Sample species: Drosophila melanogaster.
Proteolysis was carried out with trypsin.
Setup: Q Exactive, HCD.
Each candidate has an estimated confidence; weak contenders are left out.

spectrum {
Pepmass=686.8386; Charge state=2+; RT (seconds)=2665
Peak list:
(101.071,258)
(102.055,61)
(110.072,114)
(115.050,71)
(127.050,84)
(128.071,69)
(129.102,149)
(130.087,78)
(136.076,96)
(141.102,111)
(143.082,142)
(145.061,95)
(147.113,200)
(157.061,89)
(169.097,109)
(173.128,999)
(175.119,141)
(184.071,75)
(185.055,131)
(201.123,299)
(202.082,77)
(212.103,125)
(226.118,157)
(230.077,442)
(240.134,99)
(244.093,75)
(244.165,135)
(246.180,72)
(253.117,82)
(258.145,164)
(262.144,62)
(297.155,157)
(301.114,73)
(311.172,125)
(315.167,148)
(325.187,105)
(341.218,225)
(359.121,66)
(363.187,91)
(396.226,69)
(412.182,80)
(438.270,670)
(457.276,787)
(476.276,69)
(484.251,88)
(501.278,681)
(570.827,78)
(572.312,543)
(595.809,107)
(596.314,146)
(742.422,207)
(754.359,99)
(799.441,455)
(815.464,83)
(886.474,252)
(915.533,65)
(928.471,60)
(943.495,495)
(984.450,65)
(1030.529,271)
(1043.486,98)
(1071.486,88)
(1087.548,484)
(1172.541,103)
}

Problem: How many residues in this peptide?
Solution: Its length is 12 residues.

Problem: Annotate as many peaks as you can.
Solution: y1+ 147.113, y2+ 246.180, y4+ 457.276, y8+ 928.471, y10+ 1172.541, b2+ 201.123, y1-H2O+ 129.102, y1-NH3+ 130.087, a2+ 173.128, internal PNV 311.172, internal DDQ 359.121, imm(Q) 101.071, imm(E) 102.055

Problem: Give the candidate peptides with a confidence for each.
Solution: SLEDDQIDPNVK
Match confidence: fairly high

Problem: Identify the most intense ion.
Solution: You are looking at a2+ at m/z 173.128, which corresponds to the first 2 residues (SL), charge 1+, minus CO.

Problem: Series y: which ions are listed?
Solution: y1, y2, y4, y8 and y10.

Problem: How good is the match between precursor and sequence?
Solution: The theoretical value, m/z 686.8332, yields a relative error of +7.9 ppm.

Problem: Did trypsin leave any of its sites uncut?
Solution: The peptide contains none.